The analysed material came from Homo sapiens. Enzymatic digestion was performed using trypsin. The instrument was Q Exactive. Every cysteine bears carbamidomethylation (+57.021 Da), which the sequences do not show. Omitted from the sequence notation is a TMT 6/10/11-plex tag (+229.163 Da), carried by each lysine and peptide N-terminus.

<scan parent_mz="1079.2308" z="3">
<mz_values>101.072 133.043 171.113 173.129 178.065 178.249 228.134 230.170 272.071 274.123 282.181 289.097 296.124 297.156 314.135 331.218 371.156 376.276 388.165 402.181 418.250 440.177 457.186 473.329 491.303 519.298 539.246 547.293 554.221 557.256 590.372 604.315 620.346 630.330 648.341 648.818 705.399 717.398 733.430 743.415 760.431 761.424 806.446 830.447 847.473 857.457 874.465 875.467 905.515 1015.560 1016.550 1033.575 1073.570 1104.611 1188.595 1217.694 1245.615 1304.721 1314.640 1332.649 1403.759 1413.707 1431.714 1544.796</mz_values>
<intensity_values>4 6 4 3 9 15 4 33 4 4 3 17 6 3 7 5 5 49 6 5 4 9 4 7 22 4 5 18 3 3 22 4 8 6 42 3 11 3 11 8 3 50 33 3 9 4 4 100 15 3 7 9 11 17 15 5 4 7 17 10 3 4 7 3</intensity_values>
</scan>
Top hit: TSETINPTDGSVICQVSLAQVTDVDK
Certainty: high
Modifications: only the fixed ones
Molecular formula: C131[13C]8H233N33[15N]2O50S
Theoretical neutral mass: 3234.6695 Da
Explained intensity: 88%
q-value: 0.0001
Protein match: Cytosolic 10-formyltetrahydrofolate dehydrogenase (ALDH1L1, O75891)
Precursor neutral mass: 3234.671 Da
Stretches of unproven order: P7-T8, C14-V16
Ions assigned:
101.072	Imm-Q
133.043	Imm-C(cam)
228.134	int(IN)
230.170	cleaved tag
274.123	int(IC)
289.097	int(CQ)
296.124	int(PTD-H2O)
314.135	int(PTD)
331.218	b1
371.156	int(PTDG)
376.276	y1
388.165	int(CQV)
402.181	int(ICQ)
418.250	b2
491.303	y2
519.298	a3
547.293	b3
557.256	int(PTDGSV)
590.372	y3
620.346	a4
630.330	b4-H2O
648.341	b4
705.399	y4
733.430	a5
743.415	b5-H2O
761.424	b5
806.446	y5
847.473	a6
857.457	b6-H2O
875.467	b6
905.515	y6
1015.560	y7-H2O
1016.550	y7-NH3
1033.575	y7
1073.570	b8
1104.611	y8
1188.595	b9
1217.694	y9
1245.615	b10
1304.721	y10
1314.640	b11-H2O
1332.649	b11
1413.707	b12-H2O
1431.714	b12
1544.796	b13